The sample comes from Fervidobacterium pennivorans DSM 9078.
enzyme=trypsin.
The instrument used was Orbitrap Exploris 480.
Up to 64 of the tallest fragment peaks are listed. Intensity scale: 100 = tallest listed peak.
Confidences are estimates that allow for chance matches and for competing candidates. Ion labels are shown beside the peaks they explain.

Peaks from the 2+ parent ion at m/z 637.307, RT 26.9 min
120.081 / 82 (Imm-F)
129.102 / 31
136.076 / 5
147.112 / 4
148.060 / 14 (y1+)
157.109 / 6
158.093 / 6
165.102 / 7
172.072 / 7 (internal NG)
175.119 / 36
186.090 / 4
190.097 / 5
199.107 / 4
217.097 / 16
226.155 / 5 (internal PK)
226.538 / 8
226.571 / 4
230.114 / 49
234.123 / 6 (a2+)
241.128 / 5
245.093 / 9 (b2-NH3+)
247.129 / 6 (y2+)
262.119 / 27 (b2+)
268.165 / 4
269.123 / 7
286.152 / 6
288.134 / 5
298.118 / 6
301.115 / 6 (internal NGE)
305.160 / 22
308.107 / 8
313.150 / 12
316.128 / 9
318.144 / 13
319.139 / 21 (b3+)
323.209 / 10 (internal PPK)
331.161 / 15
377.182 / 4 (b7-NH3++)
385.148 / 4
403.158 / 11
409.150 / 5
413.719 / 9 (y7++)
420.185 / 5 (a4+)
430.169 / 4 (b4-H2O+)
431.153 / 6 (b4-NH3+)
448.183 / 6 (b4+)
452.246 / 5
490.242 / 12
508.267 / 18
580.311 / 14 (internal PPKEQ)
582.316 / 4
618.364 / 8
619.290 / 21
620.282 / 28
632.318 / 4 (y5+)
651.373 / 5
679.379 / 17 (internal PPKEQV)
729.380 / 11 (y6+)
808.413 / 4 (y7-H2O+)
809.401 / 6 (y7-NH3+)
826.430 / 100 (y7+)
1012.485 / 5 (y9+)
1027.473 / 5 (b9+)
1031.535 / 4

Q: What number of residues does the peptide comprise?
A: Peptide length = 11 residues.

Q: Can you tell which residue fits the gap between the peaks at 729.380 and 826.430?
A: That is a gap of 97.050, so it matches proline (P) (residue mass 97.053).

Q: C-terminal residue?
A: Glutamate, i.e. E.

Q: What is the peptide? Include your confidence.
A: FNGEPPKEQVE
P(correct): 99%

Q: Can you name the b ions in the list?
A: b2, b3, b4 and b9.

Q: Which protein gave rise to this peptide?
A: Redox protein, regulator of disulfide bond formation (Ferpe_1181, H9UCN1), residues 100 to 110.